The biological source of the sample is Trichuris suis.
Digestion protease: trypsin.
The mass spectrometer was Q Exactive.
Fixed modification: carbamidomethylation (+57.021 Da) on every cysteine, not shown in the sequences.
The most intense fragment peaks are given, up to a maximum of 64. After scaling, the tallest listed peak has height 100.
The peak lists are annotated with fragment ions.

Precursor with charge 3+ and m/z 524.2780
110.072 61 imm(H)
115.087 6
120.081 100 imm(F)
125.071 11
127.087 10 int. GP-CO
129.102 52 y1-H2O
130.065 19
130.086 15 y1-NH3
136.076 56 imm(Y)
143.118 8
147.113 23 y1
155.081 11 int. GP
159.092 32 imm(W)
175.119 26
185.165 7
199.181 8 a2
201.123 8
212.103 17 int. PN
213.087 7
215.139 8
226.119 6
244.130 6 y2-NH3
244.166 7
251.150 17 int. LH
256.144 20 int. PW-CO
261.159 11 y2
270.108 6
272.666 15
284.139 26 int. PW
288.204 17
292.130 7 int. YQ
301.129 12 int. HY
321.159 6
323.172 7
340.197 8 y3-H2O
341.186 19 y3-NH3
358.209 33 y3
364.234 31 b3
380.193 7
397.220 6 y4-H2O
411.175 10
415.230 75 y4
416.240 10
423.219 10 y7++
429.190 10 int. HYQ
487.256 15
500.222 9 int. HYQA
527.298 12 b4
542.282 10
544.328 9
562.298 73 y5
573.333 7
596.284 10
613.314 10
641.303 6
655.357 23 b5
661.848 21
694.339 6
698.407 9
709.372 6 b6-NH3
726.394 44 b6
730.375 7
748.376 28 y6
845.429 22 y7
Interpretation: LLHYQAPWFGPNK
Posterior probability: 99%
Chemical formula: C77H107N19O17
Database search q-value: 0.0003